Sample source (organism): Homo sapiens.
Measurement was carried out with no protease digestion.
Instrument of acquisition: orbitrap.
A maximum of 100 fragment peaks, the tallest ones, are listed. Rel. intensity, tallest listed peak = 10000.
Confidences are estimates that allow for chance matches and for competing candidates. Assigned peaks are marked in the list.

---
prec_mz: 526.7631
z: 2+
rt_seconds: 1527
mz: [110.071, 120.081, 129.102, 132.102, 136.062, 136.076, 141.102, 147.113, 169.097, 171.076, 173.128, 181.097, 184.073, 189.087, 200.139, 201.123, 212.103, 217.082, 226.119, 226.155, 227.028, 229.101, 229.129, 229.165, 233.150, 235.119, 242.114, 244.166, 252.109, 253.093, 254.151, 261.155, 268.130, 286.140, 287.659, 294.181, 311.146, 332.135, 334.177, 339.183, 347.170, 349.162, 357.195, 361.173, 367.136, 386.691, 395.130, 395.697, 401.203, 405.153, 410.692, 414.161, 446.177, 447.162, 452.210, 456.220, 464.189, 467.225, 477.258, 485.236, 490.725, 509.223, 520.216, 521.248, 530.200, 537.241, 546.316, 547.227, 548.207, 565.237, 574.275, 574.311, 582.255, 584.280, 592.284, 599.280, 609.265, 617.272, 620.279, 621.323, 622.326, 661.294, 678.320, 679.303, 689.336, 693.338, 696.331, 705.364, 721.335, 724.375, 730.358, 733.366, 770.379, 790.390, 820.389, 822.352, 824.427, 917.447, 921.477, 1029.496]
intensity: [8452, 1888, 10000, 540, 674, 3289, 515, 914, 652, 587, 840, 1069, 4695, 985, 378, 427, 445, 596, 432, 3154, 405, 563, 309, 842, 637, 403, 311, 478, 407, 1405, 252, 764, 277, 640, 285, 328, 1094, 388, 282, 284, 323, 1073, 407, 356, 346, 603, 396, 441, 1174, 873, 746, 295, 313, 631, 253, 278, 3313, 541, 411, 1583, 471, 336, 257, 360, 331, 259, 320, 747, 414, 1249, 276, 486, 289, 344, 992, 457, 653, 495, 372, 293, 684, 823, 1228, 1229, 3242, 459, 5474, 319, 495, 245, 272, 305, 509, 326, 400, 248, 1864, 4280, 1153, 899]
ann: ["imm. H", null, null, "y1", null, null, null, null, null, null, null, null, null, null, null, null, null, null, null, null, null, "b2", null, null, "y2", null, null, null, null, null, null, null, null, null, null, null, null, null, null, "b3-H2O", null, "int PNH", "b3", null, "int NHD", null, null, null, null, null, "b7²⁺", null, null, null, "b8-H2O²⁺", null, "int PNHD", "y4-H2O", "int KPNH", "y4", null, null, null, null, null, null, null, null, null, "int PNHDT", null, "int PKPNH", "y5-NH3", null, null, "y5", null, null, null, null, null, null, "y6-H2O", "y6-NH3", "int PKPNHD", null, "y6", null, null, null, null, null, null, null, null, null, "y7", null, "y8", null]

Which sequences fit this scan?
1) MPKPNHDTL [firm]
Probably mixed in: HPDRSQPAF/2 at m/z 527.76, with b2 235.119, y3 334.177, y6 705.364, b6 721.335, y8 917.447